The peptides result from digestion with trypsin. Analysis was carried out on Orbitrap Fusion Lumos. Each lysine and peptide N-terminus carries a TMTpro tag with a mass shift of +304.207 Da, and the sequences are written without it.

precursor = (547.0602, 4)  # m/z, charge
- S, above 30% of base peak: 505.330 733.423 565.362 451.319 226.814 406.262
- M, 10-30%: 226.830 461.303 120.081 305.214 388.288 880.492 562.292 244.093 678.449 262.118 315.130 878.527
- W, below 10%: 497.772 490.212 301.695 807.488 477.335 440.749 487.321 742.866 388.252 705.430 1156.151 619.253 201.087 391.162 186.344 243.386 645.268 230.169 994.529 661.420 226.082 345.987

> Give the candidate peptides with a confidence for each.
1) TVPMFNEALAELNK - very high

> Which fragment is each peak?
y1: 451.319
y2: 565.362
y3: 678.449
y4: 807.488
y5: 878.527
b1: 406.262
b2: 505.330
b4: 733.423
b5: 880.492
b6: 994.529
y3-17: 661.420
b2-18: 487.321
a2: 477.335
a4: 705.430
int. EA: 201.087
int. NE-18: 226.082
int. NE: 244.093
int. FN: 262.118
int. NEA: 315.130
int. FNE: 391.162
int. PMFN: 490.212
int. PMFNE: 619.253
Imm-F: 120.081
cleaved tag: 305.214